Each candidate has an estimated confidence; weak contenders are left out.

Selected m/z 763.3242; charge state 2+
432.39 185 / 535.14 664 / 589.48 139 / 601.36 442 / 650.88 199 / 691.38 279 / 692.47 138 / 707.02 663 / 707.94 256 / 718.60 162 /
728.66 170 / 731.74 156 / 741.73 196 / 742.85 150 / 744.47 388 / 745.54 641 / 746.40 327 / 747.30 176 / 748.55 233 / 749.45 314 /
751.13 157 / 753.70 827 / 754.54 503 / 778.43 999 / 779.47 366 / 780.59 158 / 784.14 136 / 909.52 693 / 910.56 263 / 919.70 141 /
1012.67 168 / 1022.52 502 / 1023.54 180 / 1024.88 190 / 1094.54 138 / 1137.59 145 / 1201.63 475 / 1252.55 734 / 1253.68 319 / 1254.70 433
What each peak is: [(432.39, "y3"), (691.38, "y5"), (778.43, "y6"), (909.52, "y7"), (1022.52, "y8"), (1137.59, "y9"), (1252.55, "y10"), (707.02, "y11++"), (748.55, "b6"), (1094.54, "b9"), (589.48, "a5"), (692.47, "y5 13C"), (779.47, "y6 13C"), (910.56, "y7 13C"), (1023.54, "y8 13C"), (1253.68, "y10 13C")]
Matches:
#1 LC(+57.02)N(+0.98)DLMSC(+57.02)VQER, probability 0.98
Modifications: carbamidomethylation on C2, deamidation on N3 and carbamidomethylation on C8 | Elemental formula: C59H100N18O23S3 | Error: -2.1 ppm | Explained intensity: 45% | Cleavages seen: 8 of 11 | From protein: Protein kinase C and casein kinase substrate in neurons protein 1 (Pacsin1, Q61644) | Taxon: Mus musculus | Precursor neutral mass: 1524.634 Da | Order taken from the database: C8-V9, Q10-R12

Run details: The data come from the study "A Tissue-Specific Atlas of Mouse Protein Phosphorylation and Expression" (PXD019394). Biological source: Mus musculus. Sample conditions: run type: fraction series; material: brain; extract: whole proteome, in-gel tryptic digest; fraction: 8. Protein cleavage by trypsin. The instrument was LTQ Orbitrap, and the fragmentation method was CID. Low-resolution MS/MS; allow 0.5 m/z on fragment masses.